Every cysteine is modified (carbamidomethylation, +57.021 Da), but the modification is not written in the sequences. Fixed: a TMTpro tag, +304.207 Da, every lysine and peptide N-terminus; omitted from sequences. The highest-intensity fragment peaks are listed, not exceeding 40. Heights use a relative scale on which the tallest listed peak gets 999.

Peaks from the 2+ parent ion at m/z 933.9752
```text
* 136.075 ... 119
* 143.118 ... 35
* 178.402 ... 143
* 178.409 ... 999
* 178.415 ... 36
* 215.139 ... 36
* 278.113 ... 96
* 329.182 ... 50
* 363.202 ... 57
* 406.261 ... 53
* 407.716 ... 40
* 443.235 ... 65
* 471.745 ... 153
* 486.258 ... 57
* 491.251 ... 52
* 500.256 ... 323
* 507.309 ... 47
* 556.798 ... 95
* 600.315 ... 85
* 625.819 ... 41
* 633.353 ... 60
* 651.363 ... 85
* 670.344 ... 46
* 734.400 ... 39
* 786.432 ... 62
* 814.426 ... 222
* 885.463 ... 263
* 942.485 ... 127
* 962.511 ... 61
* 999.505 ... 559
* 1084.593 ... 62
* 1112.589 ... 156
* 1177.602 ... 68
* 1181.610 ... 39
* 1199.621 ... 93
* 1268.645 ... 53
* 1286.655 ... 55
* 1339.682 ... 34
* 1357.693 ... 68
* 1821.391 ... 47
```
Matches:
- TTSGYAGGLSSAYGGLT [confident, 99%]
Formula: C75[13C]7H128N18[15N]2O29; Monoisotopic mass: 1865.9332 Da; Mass error: +1.4 ppm; Backbone bonds with an ion: 11 of 16; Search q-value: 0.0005; Protein: Keratin, type II cytoskeletal 8 (KRT8, P05787); Precursor neutral mass: 1865.936 Da
Peak annotations:
999.505: b8+
885.463: b6+
814.426: b5+
1112.589: b9+
942.485: b7+
136.075: immonium Y
278.113: internal YGG
1199.621: b10+
651.363: b4+
1357.693: b12+
1084.593: a9+
786.432: a5+
633.353: b4-H2O+
1286.655: b11+
406.261: b1+
1268.645: b11-H2O+
329.182: y4-H2O+
507.309: b2+
1181.610: b10-H2O+
215.139: y2-H2O+
1339.682: b12-H2O+

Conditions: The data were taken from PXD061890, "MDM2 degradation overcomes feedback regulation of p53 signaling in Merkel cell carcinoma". Sample: Homo sapiens. Digested with trypsin. Instrument: Orbitrap Fusion Lumos, HCD.